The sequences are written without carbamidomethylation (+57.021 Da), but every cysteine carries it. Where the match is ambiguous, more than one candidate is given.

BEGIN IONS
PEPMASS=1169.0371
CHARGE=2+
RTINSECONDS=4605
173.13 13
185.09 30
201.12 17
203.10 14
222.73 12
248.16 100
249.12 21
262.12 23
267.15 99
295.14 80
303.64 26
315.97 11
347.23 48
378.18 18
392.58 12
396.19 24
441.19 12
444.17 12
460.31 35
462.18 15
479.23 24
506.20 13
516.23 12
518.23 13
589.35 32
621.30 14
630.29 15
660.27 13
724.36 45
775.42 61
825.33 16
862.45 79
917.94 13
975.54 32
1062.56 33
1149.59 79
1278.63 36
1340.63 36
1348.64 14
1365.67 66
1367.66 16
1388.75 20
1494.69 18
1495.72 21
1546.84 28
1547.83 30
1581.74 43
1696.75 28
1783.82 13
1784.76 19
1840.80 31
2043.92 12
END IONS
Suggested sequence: FFTTGSDSESESSLSGEELVTK
Match probability: 99%
Mods: none; Chemical formula: C99H153N23O42; Calculated monoisotopic mass: 2336.0543 Da; Mass error: +2.3 ppm; Intensity explained: 71%; Bonds covered: 18 of 21; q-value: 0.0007; Precursor neutral mass: 2336.060 Da
Ion assignments: 173.13 internal SL-CO | 185.09 internal TT-H2O | 201.12 internal SL | 203.10 internal TT | 248.16 y2 | 249.12 internal FT | 267.15 a2 | 295.14 b2 | 347.23 y3 | 378.18 b3-H2O | 396.19 b3 | 460.31 y4 | 479.23 b4-H2O | 589.35 y5 | 775.42 y7 | 825.33 b8-H2O | 862.45 y8 | 975.54 y9 | 1062.56 y10 | 1149.59 y11 | 1278.63 y12 | 1348.64 y13-NH3 | 1365.67 y13 | 1494.69 y14 | 1581.74 y15 | 1696.75 y16 | 1783.82 y17 | 1840.80 y18

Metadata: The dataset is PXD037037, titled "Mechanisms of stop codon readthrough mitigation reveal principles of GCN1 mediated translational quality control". The study covers Caenorhabditis elegans and Homo sapiens. Proteins were subjected to digestion with trypsin. How were the spectra acquired? On Q Exactive HF, using HCD.